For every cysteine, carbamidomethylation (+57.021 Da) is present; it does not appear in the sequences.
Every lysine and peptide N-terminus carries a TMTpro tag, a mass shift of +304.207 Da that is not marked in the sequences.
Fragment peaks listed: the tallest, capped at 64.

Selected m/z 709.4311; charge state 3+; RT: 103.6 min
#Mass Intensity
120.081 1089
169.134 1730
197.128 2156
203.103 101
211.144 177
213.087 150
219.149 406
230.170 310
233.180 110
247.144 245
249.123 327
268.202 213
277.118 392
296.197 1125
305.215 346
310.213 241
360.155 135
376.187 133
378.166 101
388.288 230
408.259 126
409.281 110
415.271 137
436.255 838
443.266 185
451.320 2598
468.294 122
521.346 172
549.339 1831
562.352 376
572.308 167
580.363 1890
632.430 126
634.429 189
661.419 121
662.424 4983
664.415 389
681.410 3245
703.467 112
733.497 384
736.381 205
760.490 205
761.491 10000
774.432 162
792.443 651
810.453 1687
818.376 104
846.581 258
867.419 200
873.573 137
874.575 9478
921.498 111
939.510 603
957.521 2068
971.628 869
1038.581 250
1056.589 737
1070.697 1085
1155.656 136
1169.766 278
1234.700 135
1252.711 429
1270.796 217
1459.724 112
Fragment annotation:
120.081 → imm F
169.134 → int. PV-CO
197.128 → int. PV
211.144 → int. LP
219.149 → int. VF-CO
247.144 → int. VF
249.123 → int. FE-CO
277.118 → int. FE
296.197 → int. PVV
305.215 → whole tag
310.213 → int. VLP
360.155 → int. FET-H2O
376.187 → int. VFE
378.166 → int. FET
408.259 → a1
409.281 → int. VLPV
436.255 → b1
443.266 → int. PVVF
451.320 → y1
521.346 → a2
549.339 → b2
562.352 → y2-H2O
572.308 → int. PVVFE
580.363 → y2
634.429 → a3
662.424 → b3
681.410 → y3
733.497 → a4
761.491 → b4
792.443 → y4-H2O
810.453 → y4
846.581 → a5
874.575 → b5
939.510 → y5-H2O
957.521 → y5
971.628 → b6
1038.581 → y6-H2O
1056.589 → y6
1070.697 → b7
1155.656 → y7
1169.766 → b8
1234.700 → y8-H2O
1252.711 → y8
Top candidate: MILVLPVVFETEK 99%
Protein's organism: Rattus norvegicus
Specificity: one end was not made by the enzyme
Stretches of unproven order: none

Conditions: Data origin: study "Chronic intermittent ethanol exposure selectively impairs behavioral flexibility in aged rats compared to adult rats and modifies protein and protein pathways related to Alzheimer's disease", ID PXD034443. The specimen is from Rattus norvegicus. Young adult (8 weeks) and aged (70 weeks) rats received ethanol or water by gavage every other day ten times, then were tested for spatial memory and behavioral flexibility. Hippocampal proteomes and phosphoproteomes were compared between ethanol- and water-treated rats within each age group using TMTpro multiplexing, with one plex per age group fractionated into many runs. Conditions of this sample: material: hippocampus; time: young adult (8 weeks old at start); tmt mix: ethanol gavage and water gavage rats; fraction: 22. Digestion was done with trypsin. The mass spectrometer was Q Exactive HF.